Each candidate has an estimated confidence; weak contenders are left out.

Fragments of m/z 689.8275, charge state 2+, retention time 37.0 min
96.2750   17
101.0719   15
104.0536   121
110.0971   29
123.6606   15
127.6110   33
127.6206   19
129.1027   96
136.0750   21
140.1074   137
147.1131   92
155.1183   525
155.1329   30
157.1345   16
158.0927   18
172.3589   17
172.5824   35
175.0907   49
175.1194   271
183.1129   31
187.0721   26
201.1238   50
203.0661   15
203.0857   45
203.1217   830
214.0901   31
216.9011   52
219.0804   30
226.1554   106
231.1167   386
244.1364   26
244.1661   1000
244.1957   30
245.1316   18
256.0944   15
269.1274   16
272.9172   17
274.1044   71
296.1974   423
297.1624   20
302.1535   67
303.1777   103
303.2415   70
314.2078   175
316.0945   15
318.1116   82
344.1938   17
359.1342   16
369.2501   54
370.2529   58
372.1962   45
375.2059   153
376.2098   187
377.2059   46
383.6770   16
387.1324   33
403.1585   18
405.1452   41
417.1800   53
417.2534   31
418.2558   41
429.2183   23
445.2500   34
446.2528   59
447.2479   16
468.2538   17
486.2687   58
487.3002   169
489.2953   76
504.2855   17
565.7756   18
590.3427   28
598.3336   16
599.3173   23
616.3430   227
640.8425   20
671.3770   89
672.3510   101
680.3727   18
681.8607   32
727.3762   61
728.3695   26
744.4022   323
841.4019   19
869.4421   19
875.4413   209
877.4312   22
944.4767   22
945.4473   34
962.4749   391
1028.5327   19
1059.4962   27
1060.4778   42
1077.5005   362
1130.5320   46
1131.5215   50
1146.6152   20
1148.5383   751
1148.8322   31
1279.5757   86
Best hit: VMADSMQEK[+56.0262]QR [0.90]
PTMs: propionylation on K9
Chemical formula: C55H95N17O20S2
Monoisotopic mass: 1377.6381 Da
Mass error: +1.7 ppm
Intensity explained: 52%
Backbone bonds with an ion: 10 of 10
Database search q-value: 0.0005
From protein: Caspase-4 (CASP4, P49662)
Position in protein: 56-66
Observed mass: 1377.640 Da
Order taken from the database: none
Interpreted peaks: {"y(1)": 175.1194, "y(2)": 303.1777, "y(3)": 487.3002, "y(4)": 616.3430, "y(5)": 744.4022, "y(6)": 875.4413, "y(7)": 962.4749, "y(8)": 1077.5005, "y(9)": 1148.5383, "y(10)": 1279.5757, "b(2)": 231.1167, "b(3)": 302.1535, "b(4)": 417.1800, "y(1)-NH3": 158.0927, "y(4)-H2O": 598.3336, "y(4)-NH3": 599.3173, "y(5)-NH3": 727.3762, "y(6)-H2O++": 429.2183, "y(7)-NH3": 945.4473, "y(8)-H2O": 1059.4962, "y(8)-NH3": 1060.4778, "y(9)-H2O": 1130.5320, "y(9)-NH3": 1131.5215, "a(2)": 203.1217, "MA-CO internal": 175.0907, "AD internal": 187.0721, "DS internal": 203.0661, "MA internal": 203.0857, "SM internal": 219.0804, "ADS-H2O internal": 256.0944, "ADS internal": 274.1044, "MAD internal": 318.1116, "MADS internal": 405.1452, "imm. Q": 101.0719, "imm. M": 104.0536}

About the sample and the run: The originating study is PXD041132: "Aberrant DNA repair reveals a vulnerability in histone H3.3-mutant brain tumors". Sample origin: Homo sapiens. Total extracts run on SDS-PAGE; histone and SNAP-H3.3 bands excised, propionylated, trypsin digested, C8 StageTip cleaned; C18 nanoLC 50-min gradient, Q Exactive HF DDA top10. Sample details: strain: U2OS; material: cells (histone gel bands from total extract). enzyme=trypsin. The mass spectrometer used was Q Exactive HF, with HCD as the fragmentation method.